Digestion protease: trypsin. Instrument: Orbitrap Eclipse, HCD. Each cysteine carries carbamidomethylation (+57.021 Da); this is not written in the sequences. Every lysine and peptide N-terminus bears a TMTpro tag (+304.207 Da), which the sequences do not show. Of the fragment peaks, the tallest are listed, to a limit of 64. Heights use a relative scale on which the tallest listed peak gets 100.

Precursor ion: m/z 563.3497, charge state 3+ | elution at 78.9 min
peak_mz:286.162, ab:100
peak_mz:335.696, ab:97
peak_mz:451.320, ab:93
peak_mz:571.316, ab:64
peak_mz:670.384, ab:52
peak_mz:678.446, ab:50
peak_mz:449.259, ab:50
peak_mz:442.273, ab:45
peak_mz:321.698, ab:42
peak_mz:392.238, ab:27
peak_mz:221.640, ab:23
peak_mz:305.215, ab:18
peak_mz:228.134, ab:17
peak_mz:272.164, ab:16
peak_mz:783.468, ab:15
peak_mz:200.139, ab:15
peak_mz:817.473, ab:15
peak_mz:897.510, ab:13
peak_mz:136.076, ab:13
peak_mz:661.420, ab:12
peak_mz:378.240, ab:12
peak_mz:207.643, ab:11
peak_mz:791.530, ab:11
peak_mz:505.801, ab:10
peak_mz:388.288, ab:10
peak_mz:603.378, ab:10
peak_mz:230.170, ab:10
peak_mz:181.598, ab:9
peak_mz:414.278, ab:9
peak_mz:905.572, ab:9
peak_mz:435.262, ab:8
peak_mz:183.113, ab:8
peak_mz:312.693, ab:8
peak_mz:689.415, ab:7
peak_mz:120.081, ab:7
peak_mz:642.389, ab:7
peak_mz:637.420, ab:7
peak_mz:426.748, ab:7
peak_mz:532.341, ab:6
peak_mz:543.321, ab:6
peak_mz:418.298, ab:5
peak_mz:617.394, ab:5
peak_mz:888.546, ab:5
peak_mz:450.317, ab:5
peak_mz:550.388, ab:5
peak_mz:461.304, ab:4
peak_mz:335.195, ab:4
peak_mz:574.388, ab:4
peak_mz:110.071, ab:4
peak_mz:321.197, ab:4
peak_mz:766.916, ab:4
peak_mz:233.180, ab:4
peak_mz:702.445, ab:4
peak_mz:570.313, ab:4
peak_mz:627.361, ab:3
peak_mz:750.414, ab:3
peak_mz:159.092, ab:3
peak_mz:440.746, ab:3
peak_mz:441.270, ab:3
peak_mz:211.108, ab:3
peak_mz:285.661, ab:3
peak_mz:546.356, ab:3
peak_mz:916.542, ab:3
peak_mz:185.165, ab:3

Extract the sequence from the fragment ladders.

A precursor at m/z 563.3497 with charge 3+ means a neutral mass of 1687.027 Da.

In the y series, reading runs from the C-terminus and begins at water plus a proton (19.018):
y1 451.320: +432.302 = K(+304.21)
y3 678.446: +227.126 = possibly A + R, or L/I + N, or Q + V
y4 791.530: +113.084 = L/I
y5 905.572: +114.042 = N
Subtract the last y ion from the whole peptide (MH+): 782.46 = an unread stretch

b ions in order from the N-terminus, measured from a proton (1.007):
b1 442.273: +441.266 = H with the terminal +304.21
b2 571.316: +129.043 = E
b3 670.384: +99.068 = V
b4 783.468: +113.084 = L/I
b5 897.510: +114.042 = N

From these steps alone: HEVLNL[gap 227.126]K. Mass does not tell L from I, so L stands for either.

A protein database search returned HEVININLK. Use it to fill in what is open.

- NL: calculated 227.127, observed 227.126
The whole peptide comes to 1687.028 Da, against 1687.027 measured.

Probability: 99%
Annotation: 451.32 is y1; 678.45 is y3; 791.53 is y4; 905.57 is y5; 442.27 is b1; 221.64 is b1++; 571.32 is b2; 286.16 is b2++; 670.38 is b3; 335.70 is b3++; 783.47 is b4; 392.24 is b4++; 897.51 is b5; 449.26 is b5++; 505.80 is b6++; 661.42 is y3-NH3; 888.55 is y5-NH3; 440.75 is b5-NH3++; 414.28 is a1; 543.32 is a2; 642.39 is a3; 200.14 is internal-IN-CO; 228.13 is internal-IN; 110.07 is imm(H); 305.22 is whole tag